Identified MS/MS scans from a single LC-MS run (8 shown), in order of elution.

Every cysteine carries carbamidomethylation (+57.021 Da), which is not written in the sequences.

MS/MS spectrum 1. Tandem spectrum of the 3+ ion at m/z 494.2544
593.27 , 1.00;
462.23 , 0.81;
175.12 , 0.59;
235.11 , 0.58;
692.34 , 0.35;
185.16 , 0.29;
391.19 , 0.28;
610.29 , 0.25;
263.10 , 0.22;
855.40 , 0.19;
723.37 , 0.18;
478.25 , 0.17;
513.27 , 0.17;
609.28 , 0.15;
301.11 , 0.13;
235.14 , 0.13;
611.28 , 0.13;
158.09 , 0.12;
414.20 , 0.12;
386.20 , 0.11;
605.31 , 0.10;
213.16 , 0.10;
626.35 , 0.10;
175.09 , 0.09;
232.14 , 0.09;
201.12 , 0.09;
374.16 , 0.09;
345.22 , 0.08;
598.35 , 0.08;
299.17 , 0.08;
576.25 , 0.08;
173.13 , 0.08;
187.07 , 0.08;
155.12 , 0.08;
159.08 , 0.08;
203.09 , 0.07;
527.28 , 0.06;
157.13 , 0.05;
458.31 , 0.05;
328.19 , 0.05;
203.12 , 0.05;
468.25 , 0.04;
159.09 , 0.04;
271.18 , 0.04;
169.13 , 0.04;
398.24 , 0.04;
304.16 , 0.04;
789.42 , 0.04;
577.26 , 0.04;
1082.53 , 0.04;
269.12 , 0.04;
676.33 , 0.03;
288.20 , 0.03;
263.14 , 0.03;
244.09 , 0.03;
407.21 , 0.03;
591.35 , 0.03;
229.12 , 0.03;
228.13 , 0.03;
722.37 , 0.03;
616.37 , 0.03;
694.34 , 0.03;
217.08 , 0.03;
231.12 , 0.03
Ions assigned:
175.12 → y1 +R
304.16 → y2 +E
391.19 → y3 +S
462.23 → y4 +A
593.27 → y5 +M
692.34 → y6 +V
855.40 → y7 +Y
1082.53 → y10 +GGL
213.16 → b2 +VL
328.19 → b3 +D
513.27 → b6 +AGG
626.35 → b7 +L
789.42 → b8 +Y
158.09 → y1-NH3
374.16 → y3-NH3
576.25 → y5-NH3
185.16 → a2
598.35 → a7
159.08 → internal AS
175.09 → internal MA-CO
187.07 → internal DA
201.12 → internal LD-CO
203.09 → internal MA
203.12 → internal VM-CO
217.08 → internal SE
228.13 → internal GGL
229.12 → internal LD
231.12 → internal VM
235.14 → internal YV-CO
244.09 → internal DAG
263.14 → internal YV
299.17 → internal AGGL
301.11 → internal DAGG
Peptide: VLDAGGLYVMASER (prob. 99%)
Modified residues: none; Molecular formula: C64H105N17O21S; Precursor mass error: +1.5 ppm; Intensity explained: 64%; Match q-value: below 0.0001; Protein: Protein translocase subunit SecA 1 (secA1, Q5LWK0); Organism: Ruegeria pomeroyi; Residues whose order the peaks leave open: V1-L2
Probably co-isolated: DFLMAMTR/2 at m/z 492.74, with b2 263.10, y3 407.21, y4 478.25, y5 609.28, y6 722.37

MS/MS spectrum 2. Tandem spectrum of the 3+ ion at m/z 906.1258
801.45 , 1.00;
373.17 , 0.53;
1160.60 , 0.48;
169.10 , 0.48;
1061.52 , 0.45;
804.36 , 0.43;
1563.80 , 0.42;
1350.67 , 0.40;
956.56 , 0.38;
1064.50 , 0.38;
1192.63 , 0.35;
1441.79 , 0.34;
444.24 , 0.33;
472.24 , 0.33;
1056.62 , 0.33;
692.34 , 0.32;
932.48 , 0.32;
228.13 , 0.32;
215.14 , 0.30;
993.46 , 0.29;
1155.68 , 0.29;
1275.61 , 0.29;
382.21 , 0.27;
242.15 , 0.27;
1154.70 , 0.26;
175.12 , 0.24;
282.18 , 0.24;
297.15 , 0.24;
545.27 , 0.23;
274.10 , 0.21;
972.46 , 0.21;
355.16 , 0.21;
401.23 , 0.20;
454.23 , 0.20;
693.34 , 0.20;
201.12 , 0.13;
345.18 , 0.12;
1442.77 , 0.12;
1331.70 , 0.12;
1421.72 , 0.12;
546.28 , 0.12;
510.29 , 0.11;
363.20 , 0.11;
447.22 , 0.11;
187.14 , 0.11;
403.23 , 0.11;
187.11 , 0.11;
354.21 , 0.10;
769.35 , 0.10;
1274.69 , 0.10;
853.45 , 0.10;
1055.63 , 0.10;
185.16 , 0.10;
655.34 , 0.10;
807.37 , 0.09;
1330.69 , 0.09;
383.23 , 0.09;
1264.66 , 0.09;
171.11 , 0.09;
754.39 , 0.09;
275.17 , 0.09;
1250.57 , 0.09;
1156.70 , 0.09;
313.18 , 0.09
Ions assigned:
801.45 → y8
401.23 → y8^2
932.48 → y9 +M
1061.52 → y10 +E
1160.60 → y11 +V
1441.79 → y14 +PAI
187.11 → b2 +VS
373.17 → b4 +EG
472.24 → b5 +V
853.45 → b10
1275.61 → b13 +YMQ
201.12 → y4-NH3^2
169.10 → b2-H2O
355.16 → b4-H2O
454.23 → b5-H2O
345.18 → a4
444.24 → a5
274.10 → internal SEG
282.18 → internal PAI
297.15 → internal QPA
382.21 → internal PAGGV
545.27 → internal PAGGVY
Peptide: VSEGVPAGGVYMQPAIVEMPAQSATVK (prob. 90%)
Modified residues: none; Molecular formula: C119H194N30O38S2; Precursor mass error: -2.1 ppm; Intensity explained: 46%; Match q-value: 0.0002; Protein: aldehyde dehydrogenase (NAD(+)) (aasadh, Q5LX23); Organism: Ruegeria pomeroyi; Residues whose order the peaks leave open: V1-S2, E3-G4, P6-V10, Y11-Q13, P14-I16, P20-K27

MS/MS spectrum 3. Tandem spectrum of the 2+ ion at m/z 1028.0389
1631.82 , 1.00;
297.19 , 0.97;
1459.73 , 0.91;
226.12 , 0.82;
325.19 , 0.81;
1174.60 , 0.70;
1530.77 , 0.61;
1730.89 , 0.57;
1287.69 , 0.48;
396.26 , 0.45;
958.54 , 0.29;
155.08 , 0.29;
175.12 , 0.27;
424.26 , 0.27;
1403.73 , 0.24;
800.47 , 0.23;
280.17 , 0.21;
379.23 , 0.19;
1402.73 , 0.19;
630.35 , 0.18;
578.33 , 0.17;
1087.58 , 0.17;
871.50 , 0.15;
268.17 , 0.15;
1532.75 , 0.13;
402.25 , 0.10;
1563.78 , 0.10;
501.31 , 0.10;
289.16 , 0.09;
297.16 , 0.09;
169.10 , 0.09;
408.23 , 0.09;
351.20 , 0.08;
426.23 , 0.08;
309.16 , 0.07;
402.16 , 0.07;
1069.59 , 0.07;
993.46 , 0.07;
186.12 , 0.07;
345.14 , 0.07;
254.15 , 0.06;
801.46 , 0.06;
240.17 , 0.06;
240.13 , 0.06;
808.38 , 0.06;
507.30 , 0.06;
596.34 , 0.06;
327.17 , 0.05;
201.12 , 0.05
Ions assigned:
175.12 → y1 +R
289.16 → y2 +N
402.25 → y3 +L
501.31 → y4 +V
630.35 → y5 +E
800.47 → y7 +GI
871.50 → y8 +A
958.54 → y9 +S
1087.58 → y10 +E
1174.60 → y11 +S
1287.69 → y12 +I
1402.73 → y13 +D
1459.73 → y14 +G
1530.77 → y15 +A
1631.82 → y16 +T
1730.89 → y17 +V
155.08 → b2 +GP
226.12 → b3 +A
325.19 → b4 +V
424.26 → b5 +V
596.34 → b7 +TA
507.30 → b6-H2O
578.33 → b7-H2O
297.19 → a4
396.26 → a5
169.10 → internal PA
201.12 → internal VT
268.17 → internal PAV
345.14 → internal TAGD
1403.73 → y13+i
Peptide: GPAVVTAGDISESAGIEVLNR (prob. 99%)
Modified residues: none; Molecular formula: C87H147N25O32; Precursor mass error: -0.6 ppm; Intensity explained: 86%; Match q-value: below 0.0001; Protein: DNA-directed RNA polymerase subunit alpha (rpoA, Q5LW32); Organism: Ruegeria pomeroyi; Residues whose order the peaks leave open: G1-P2, G15-I16

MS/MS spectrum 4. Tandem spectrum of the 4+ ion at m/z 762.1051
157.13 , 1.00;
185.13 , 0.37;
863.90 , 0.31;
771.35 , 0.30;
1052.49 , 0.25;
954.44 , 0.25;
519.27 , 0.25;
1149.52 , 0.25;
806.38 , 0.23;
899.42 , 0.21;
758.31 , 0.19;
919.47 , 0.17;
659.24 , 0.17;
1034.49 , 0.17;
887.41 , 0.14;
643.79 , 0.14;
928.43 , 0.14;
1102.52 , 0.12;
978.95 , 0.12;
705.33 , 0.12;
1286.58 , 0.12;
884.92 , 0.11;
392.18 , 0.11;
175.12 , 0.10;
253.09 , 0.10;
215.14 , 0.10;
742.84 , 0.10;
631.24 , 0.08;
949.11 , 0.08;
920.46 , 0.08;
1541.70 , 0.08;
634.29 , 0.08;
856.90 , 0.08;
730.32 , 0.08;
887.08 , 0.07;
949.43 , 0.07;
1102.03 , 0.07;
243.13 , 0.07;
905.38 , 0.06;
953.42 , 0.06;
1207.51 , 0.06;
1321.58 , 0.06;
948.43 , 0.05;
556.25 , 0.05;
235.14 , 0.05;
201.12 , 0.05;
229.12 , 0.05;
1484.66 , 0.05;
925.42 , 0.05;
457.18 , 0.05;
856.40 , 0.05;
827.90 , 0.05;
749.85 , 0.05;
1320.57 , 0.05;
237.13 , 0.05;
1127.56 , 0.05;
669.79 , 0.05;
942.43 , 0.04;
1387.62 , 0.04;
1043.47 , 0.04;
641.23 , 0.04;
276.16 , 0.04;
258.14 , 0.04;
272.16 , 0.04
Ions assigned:
175.12 → y1 +R
519.27 → y4 +CIA
634.29 → y5 +D
705.33 → y6 +A
806.38 → y7 +T
919.47 → y8 +I
1034.49 → y9 +D
1149.52 → y10 +D
1286.58 → y11 +H
643.79 → y11^2
1387.62 → y12 +T
1484.66 → y13 +P
742.84 → y13^2
1541.70 → y14 +G
771.35 → y14^2
827.90 → y15^2 +I
856.40 → y16^2 +G
884.92 → y17^2 +G
928.43 → y18^2 +S
978.95 → y19^2 +T
1052.49 → y20^2 +F
1102.03 → y21^2 +V
887.08 → y25^3
925.42 → y26^3 +D
954.44 → y27^3 +S
185.13 → b2 +AL
272.16 → b3 +S
942.43 → b9
1043.47 → y20-H2O^2
157.13 → a2
201.12 → internal LS
215.14 → internal IT
229.12 → internal DI
237.13 → internal HV
253.09 → internal DH
457.18 → internal GFDH
856.90 → y16^2+i
887.41 → y25^3+i
Peptide: ALSDGFDHVFTSGGIGPTHDDITADCIAR (prob. 99%)
Modified residues: only the fixed ones; Molecular formula: C130H197N37O46S; Precursor mass error: -0.7 ppm; Intensity explained: 71%; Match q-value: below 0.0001; Protein: Molybdenum cofactor biosynthesis domain protein (SPO3759, Q5LM04); Organism: Ruegeria pomeroyi; Residues whose order the peaks leave open: A1-L2, G5-H8, C26-A28

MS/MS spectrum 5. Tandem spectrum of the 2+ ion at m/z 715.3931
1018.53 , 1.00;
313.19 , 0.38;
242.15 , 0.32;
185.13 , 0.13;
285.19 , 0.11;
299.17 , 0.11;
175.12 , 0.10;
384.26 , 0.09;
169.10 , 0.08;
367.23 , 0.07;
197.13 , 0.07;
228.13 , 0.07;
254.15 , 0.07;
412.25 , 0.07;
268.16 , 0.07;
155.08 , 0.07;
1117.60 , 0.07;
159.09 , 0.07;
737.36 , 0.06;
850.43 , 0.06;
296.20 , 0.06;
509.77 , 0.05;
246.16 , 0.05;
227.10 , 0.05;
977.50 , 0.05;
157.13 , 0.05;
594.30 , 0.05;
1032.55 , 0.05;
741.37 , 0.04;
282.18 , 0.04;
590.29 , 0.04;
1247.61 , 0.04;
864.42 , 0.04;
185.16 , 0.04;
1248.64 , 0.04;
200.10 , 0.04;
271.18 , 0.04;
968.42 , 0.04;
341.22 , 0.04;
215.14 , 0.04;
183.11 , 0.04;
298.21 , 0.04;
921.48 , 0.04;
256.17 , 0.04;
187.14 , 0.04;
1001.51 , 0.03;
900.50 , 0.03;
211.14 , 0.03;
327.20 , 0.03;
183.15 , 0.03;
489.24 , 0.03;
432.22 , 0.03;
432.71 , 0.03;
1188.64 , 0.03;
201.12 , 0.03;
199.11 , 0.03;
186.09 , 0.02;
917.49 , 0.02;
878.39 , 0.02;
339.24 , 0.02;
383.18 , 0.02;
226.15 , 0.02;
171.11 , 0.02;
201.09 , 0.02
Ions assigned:
175.12 → y1 +R
246.16 → y2 +A
432.22 → y4 +GE
489.24 → y5 +G
590.29 → y6 +T
737.36 → y7 +F
850.43 → y8 +L
921.48 → y9 +A
1018.53 → y10 +P
509.77 → y10^2
1117.60 → y11 +V
1188.64 → y12 +A
242.15 → b3 +GAL
313.19 → b4 +A
412.25 → b5 +V
1001.51 → y10-NH3
285.19 → a4
384.26 → a5
157.13 → internal AL-CO
169.10 → internal PA
171.11 → internal AV
185.13 → internal AL
197.13 → internal VP
201.09 → internal EA
256.17 → internal ALA
268.16 → internal AVP
282.18 → internal PAL
Peptide: GALAVPALFTGGEAR (prob. 99%)
Modified residues: none; Molecular formula: C64H104N18O19; Precursor mass error: -0.6 ppm; Intensity explained: 66%; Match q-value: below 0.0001; Protein: Peptidase, M16 family (SPO3070, Q5LNY3); Organism: Ruegeria pomeroyi; Residues whose order the peaks leave open: G1-L3, G12-E13

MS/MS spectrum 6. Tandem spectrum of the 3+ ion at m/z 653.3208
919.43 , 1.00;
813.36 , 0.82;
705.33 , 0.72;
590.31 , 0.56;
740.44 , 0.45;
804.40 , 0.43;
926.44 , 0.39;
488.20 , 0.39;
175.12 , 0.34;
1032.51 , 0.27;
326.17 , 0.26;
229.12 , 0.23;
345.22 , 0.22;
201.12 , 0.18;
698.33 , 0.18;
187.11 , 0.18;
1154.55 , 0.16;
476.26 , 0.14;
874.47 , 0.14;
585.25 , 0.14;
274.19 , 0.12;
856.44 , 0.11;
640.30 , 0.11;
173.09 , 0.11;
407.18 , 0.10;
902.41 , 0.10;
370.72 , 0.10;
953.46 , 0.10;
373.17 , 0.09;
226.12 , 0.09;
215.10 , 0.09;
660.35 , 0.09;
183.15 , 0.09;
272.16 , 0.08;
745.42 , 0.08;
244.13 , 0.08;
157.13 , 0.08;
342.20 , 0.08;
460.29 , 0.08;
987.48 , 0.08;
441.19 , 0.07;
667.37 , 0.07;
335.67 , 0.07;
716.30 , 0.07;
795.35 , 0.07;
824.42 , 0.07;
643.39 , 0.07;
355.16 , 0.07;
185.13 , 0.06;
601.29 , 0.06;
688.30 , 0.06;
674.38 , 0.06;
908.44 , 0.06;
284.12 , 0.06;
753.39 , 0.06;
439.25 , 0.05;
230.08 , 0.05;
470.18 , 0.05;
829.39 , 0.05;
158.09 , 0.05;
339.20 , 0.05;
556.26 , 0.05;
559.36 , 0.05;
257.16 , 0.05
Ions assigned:
175.12 → y1 +R
274.19 → y2 +V
345.22 → y3 +A
476.26 → y4 +M
590.31 → y5 +N
705.33 → y6 +D
804.40 → y7 +V
919.43 → y8 +D
1032.51 → y9 +L
244.13 → b2 +DK
373.17 → b3 +E
488.20 → b4 +D
585.25 → b5 +P
698.33 → b6 +I
813.36 → b7 +D
407.18 → b7^2
926.44 → b8 +I
1154.55 → b10 +LD
158.09 → y1-NH3
257.16 → y2-NH3
902.41 → y8-NH3
226.12 → b2-H2O
355.16 → b3-H2O
470.18 → b4-H2O
284.12 → b5-H2O^2
795.35 → b7-H2O
908.44 → b8-H2O
187.11 → internal DV-CO
201.12 → internal ID-CO
215.10 → internal DV
229.12 → internal ID
230.08 → internal DN
326.17 → internal DPI
342.20 → internal IDI
439.25 → internal PIDI
441.19 → internal DPID
667.37 → internal PIDILD
Peptide: DKEDPIDILDVDNMAVR (prob. 99%)
Modified residues: none; Molecular formula: C82H136N22O31S; Precursor mass error: -2.9 ppm; Intensity explained: 77%; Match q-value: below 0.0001; Protein: Methylmalonyl-CoA mutase (SPO1105, Q5LUE9); Organism: Ruegeria pomeroyi; Residues whose order the peaks leave open: D1-K2

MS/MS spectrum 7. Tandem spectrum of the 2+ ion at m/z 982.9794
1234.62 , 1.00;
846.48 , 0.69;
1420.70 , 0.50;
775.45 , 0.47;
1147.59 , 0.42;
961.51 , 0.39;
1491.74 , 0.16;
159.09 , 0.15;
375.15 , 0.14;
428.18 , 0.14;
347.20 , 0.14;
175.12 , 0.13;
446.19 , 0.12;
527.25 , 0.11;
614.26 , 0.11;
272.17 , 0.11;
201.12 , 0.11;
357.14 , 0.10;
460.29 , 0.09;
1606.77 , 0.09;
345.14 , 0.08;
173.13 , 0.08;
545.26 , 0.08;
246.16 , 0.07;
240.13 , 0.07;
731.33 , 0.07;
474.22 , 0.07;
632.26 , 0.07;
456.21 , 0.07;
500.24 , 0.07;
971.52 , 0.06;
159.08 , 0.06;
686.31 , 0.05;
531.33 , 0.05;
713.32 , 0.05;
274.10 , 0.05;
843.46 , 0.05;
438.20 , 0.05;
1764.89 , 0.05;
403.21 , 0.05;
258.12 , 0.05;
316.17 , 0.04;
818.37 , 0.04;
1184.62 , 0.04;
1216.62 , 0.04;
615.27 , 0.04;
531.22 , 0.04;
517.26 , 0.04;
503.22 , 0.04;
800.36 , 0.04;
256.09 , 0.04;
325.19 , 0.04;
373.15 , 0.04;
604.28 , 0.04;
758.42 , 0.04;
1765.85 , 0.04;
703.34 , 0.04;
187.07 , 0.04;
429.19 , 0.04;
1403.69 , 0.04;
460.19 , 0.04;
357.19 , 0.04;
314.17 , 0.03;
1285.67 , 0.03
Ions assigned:
175.12 → y1 +R
246.16 → y2 +A
347.20 → y3 +T
460.29 → y4 +L
531.33 → y5 +A
775.45 → y7 +PF
846.48 → y8 +A
961.51 → y9 +D
1147.59 → y10 +W
1234.62 → y11 +S
1420.70 → y12 +W
1491.74 → y13 +A
1606.77 → y14 +D
201.12 → b2 +VT
474.22 → b5 +GTD
545.26 → b6 +A
731.33 → b7 +W
818.37 → b8 +S
758.42 → y7-NH3
1216.62 → y11-H2O
240.13 → b3-H2O
456.21 → b5-H2O
527.25 → b6-H2O
713.32 → b7-H2O
800.36 → b8-H2O
173.13 → a2
517.26 → a6
703.34 → a7
159.08 → internal TG
187.07 → internal DA
256.09 → internal GTD-H2O
258.12 → internal AW
274.10 → internal GTD
316.17 → internal APF
345.14 → internal GTDA
373.15 → internal DAW
375.15 → internal TGTD
460.19 → internal DAWS
159.09 → Imm-W
Peptide: VTGTDAWSWDAPFALTAR (prob. 99%)
Modified residues: none; Molecular formula: C90H129N23O27; Precursor mass error: +0.7 ppm; Intensity explained: 80%; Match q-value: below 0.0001; Protein: Cyclase, putative (SPO0835, Q5LV67); Organism: Ruegeria pomeroyi; Residues whose order the peaks leave open: V1-T2, G3-T4, P12-F13

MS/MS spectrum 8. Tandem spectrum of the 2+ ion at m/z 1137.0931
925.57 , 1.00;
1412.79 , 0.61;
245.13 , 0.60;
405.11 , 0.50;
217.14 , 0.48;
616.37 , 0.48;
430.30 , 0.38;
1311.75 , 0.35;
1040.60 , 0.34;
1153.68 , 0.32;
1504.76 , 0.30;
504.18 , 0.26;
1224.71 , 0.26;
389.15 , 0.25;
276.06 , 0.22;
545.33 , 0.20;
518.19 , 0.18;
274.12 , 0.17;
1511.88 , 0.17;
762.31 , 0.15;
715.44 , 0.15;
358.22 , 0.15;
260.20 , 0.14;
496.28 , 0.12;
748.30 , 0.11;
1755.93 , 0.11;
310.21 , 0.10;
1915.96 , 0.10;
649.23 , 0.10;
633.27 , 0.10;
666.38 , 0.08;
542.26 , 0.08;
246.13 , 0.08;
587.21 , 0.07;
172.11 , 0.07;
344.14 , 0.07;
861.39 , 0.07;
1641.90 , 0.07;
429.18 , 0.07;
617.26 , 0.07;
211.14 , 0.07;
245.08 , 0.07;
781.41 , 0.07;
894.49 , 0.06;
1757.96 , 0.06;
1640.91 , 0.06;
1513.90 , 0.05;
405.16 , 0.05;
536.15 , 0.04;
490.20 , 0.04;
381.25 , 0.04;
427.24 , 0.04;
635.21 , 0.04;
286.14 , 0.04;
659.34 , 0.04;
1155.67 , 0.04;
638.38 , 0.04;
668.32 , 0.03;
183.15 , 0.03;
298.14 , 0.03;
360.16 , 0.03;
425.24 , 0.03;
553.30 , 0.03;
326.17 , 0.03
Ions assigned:
260.20 → y2 +LK
430.30 → y4 +GI
545.33 → y5 +D
616.37 → y6 +A
715.44 → y7 +V
925.57 → y9 +PL
1040.60 → y10 +D
1153.68 → y11 +L
1224.71 → y12 +A
1311.75 → y13 +S
1412.79 → y14 +T
1511.88 → y15 +V
1640.91 → y16 +E
1755.93 → y17 +D
1915.96 → y18 +C
245.13 → b2 +MI
358.22 → b3 +I
633.27 → b5 +CD
762.31 → b6 +E
861.39 → b7 +V
217.14 → a2
183.15 → internal PL-CO
211.14 → internal PL
245.08 → internal DE
274.12 → internal IC
276.06 → internal CD
286.14 → internal VAD
310.21 → internal PLV
326.17 → internal LDP
344.14 → internal DEV
381.25 → internal PLVA
389.15 → internal ICD
405.11 → internal CDE
425.24 → internal DPLV
496.28 → internal PLVAD
504.18 → internal CDEV
553.30 → internal PLVADG
1641.90 → y16+i
Peptide: MIICDEVTSALDPLVADGILK (prob. 99%)
Modified residues: only the fixed ones; Molecular formula: C99H169N23O33S2; Precursor mass error: +1.0 ppm; Intensity explained: 82%; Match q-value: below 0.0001; Protein: Peptide/nickel/opine uptake family ABC transporter, ATP-binding protein (SPO2998, Q5LP52); Organism: Ruegeria pomeroyi; Residues whose order the peaks leave open: M1-I2, P13-L14, G18-I19, L20-K21

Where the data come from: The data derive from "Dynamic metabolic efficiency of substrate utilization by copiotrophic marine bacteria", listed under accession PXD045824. Organisms in this study: Alteromonas macleodii and Ruegeria pomeroyi DSS-3. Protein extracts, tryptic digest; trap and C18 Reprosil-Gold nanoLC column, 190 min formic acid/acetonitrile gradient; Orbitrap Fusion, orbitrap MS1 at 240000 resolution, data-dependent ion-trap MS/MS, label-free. Recorded for this sample: strain: DSS-3; material: cells; medium: acetate. Protein digestion was performed with trypsin. Which instrument? Orbitrap Fusion.